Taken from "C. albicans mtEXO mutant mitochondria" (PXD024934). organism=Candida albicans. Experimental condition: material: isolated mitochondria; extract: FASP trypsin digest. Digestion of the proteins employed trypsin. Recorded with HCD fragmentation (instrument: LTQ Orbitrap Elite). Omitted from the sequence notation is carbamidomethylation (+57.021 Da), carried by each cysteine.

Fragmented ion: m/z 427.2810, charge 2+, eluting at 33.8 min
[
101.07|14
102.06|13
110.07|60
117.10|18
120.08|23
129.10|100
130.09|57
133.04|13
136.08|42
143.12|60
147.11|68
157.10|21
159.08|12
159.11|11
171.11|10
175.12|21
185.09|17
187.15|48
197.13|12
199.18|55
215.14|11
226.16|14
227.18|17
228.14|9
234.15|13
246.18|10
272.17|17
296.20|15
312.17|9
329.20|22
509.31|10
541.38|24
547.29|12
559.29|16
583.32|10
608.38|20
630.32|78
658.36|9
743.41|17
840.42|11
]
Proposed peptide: SPKPVVVK (0.98)
Modifications: none
Chemical formula: C40H72N10O10
Monoisotopic mass: 852.5433 Da
Precursor mass error: +4.9 ppm
Matched intensity: 33%
Bonds covered: 5 of 7
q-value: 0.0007
Precursor neutral mass: 852.547 Da
Cleavage: one end was not made by the enzyme
Ion assignments: 147.11 [y1 +K]; 246.18 [y2 +V]; 541.38 [y5 +PVV]; 185.09 [b2 +SP]; 509.31 [b5 +KPV]; 608.38 [b6 +V]; 129.10 [y1-H2O]; 130.09 [y1-NH3]; 157.10 [a2]; 296.20 [internal PVV]